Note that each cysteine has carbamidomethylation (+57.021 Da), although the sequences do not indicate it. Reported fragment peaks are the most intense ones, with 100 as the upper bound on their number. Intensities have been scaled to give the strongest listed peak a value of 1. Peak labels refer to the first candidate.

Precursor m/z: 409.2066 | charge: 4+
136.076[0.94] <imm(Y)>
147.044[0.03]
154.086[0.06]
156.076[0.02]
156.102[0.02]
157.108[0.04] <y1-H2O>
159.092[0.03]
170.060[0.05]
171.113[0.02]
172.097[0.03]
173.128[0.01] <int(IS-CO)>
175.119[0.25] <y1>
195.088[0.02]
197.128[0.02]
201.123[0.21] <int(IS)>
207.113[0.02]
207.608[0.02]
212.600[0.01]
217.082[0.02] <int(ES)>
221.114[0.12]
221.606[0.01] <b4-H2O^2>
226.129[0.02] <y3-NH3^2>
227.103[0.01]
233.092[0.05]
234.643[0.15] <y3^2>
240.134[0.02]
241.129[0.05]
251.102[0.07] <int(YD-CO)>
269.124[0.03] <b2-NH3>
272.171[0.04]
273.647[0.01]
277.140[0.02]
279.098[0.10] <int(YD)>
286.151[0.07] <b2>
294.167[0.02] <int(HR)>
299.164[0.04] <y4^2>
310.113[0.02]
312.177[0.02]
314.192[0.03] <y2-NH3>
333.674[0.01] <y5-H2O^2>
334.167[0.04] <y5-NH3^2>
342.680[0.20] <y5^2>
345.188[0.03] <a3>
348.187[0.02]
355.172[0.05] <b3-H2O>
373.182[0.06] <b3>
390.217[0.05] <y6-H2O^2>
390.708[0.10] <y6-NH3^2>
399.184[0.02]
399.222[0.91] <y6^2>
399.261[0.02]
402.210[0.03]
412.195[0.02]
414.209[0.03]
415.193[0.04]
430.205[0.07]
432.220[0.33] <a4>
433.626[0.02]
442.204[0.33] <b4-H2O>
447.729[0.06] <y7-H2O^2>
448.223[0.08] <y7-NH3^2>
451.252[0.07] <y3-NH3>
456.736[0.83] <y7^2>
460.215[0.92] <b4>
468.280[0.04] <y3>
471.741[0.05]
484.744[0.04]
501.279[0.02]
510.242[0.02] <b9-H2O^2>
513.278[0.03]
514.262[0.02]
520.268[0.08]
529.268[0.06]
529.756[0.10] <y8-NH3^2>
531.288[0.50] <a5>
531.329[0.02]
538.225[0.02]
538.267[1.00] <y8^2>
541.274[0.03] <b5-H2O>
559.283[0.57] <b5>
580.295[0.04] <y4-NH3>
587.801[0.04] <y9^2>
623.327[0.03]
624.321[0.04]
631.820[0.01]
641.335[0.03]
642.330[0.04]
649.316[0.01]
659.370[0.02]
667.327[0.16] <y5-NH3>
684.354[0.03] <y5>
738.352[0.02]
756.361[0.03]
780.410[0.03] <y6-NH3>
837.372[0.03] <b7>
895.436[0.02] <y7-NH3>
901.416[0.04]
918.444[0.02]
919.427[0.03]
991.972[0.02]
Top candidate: RESSVYDISEHRR (confidence 0.99)
Precursor mass error: +0.3 ppm
Bonds covered: 10 of 12
Protein: Glutamate receptor ionotropic, NMDA 2B (Grin2b, Q01097)
Protein's organism: Mus musculus
Measured neutral mass: 1632.797 Da
Residues the ladder does not order: R1-E2, H11-R12

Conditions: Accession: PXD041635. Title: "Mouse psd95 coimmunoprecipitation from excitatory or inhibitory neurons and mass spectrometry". The origin of the sample is Mus musculus. Conditions of this sample: genotype: PSD95-GFP knock-in, Cre in CaMKII excitatory neurons; neuron type: excitatory; extract: GFP nanobody pull-down of PSD95 complexes. Digest: trypsin. Measured on LTQ (HCD).